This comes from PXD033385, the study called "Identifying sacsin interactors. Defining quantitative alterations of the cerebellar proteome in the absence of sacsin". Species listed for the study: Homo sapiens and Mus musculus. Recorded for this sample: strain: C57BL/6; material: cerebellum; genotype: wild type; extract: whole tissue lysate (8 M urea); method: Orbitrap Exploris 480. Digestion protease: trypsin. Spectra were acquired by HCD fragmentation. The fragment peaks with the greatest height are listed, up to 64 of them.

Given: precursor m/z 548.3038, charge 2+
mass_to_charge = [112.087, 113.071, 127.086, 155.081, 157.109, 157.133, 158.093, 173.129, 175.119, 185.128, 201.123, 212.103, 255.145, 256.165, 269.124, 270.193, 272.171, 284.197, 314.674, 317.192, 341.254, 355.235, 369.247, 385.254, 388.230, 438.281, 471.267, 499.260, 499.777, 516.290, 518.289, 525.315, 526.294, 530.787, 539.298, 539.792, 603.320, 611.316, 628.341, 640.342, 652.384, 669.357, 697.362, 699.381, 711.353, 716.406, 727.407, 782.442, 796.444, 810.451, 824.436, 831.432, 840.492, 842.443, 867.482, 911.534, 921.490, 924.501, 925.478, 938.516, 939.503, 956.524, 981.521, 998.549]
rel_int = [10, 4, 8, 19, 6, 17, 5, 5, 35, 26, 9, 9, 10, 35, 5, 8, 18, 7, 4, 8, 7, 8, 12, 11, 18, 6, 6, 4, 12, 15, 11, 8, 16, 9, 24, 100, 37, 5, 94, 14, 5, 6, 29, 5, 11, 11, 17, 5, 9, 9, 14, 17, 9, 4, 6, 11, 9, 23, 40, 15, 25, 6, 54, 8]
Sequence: RGAGAGPGSLPR, probability 0.90
PTMs: none
Molecular formula: C45H78N18O14
Error: -1.3 ppm
Intensity explained: 29%
Bond coverage: 4 of 11
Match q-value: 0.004
Source protein: Nephrocystin-3 (Nphp3, Q7TNH6)
Protein's organism: Mus musculus
Residues the ladder does not order: G2-S9
Matched peaks: 175.119: y1, 272.171: y2, 385.254: y3, 939.503: y11, 711.353: b9, 824.436: b10, 921.490: b11, 157.109: y1-H2O, 158.093: y1-NH3, 255.145: y2-NH3, 796.444: a10, 539.298: parent-H2O(2+), 539.792: parent-NH3(2+), 212.103: internal-GPG, 112.087: R-NH3 immonium
Likely interfering peptide: ALALVPGTPTR (2+, m/z 548.33): 185.128: b2, 256.165: b3, 369.247: b4, 628.341: y6, 727.407: y7, 840.492: y8, 911.534: y9